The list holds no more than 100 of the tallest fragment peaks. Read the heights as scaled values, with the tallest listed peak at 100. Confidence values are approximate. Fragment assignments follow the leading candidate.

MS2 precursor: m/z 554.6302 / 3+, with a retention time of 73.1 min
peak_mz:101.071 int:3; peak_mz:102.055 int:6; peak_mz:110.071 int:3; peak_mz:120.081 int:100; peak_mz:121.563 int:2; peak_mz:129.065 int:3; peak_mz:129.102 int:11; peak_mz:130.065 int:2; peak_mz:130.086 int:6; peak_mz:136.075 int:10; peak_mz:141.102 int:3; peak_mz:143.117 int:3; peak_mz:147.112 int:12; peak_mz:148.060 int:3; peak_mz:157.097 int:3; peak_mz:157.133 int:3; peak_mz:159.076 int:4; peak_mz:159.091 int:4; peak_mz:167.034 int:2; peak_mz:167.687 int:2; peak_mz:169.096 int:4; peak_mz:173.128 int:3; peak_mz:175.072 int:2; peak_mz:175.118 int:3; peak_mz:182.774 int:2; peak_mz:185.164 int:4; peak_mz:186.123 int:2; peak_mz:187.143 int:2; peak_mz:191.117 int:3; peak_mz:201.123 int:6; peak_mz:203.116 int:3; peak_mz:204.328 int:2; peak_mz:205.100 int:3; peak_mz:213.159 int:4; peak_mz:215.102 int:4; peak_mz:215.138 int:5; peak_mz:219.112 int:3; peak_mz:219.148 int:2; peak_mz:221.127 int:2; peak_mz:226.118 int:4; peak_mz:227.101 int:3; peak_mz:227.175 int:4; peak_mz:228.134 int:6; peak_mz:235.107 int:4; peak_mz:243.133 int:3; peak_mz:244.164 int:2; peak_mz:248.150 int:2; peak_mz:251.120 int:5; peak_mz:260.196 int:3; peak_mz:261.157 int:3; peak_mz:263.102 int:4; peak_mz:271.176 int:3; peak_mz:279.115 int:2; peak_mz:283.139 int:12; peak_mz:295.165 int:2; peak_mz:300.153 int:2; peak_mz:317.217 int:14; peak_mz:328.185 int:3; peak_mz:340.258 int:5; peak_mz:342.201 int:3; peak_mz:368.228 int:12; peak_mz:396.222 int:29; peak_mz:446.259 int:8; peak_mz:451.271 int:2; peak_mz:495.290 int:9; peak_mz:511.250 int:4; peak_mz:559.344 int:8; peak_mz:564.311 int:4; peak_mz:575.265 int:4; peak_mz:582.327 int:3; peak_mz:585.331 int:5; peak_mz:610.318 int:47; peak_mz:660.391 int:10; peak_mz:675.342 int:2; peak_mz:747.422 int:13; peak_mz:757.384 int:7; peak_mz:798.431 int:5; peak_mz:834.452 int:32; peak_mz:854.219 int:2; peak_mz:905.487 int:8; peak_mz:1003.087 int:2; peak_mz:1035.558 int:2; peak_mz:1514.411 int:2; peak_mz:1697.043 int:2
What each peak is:
101.071  AG-CO internal
102.055  imm E
120.081  imm F
129.065  AG internal
129.102  y1-H2O
130.086  y1-NH3
141.102  a2
147.112  y1
159.076  AS internal
169.096  b2
175.072  SS internal
185.164  IV-CO internal
187.143  TL-CO internal
191.117  FA-CO internal
213.159  IV internal
215.102  VD internal
215.138  TL internal
219.112  FA internal
226.118  b3
228.134  GGI internal
235.107  DF-CO internal
243.133  LE internal
260.196  y2
263.102  DF internal
283.139  b4
300.153  LEG internal
317.217  y3
328.185  IVD internal
368.228  a5
396.222  b5
446.259  y4
495.290  b6
559.344  y5
610.318  b7
660.391  y6
747.422  y7
757.384  b8
834.452  y8
905.487  y9
Likeliest peptide: PAGGIVDFASSTLEGIK (prob. 99%)
Modifications: none
Theoretical neutral mass: 1660.8672 Da
Mass error: +0.9 ppm
Matched intensity: 75%
Backbone bonds with an ion: 15 of 16
Source protein: Vacuolar protein sorting-associated protein 13A-like (LOC116294988, A0A6P8HSY8)
Residues: 3457-3473
Measured neutral mass: 1660.869 Da
Residues whose order the peaks leave open: P1-A2

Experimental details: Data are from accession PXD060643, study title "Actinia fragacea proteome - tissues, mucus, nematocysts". The material is from Actinia fragacea. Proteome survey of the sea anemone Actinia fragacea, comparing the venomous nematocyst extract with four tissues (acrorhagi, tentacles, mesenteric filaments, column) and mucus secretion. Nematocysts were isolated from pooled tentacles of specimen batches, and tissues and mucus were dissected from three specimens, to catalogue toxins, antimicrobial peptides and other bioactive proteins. Sample conditions: material: nematocysts; extract: SDT buffer protein extract, trypsin digest. Proteolytic enzyme: trypsin. Data acquired on Q Exactive HF.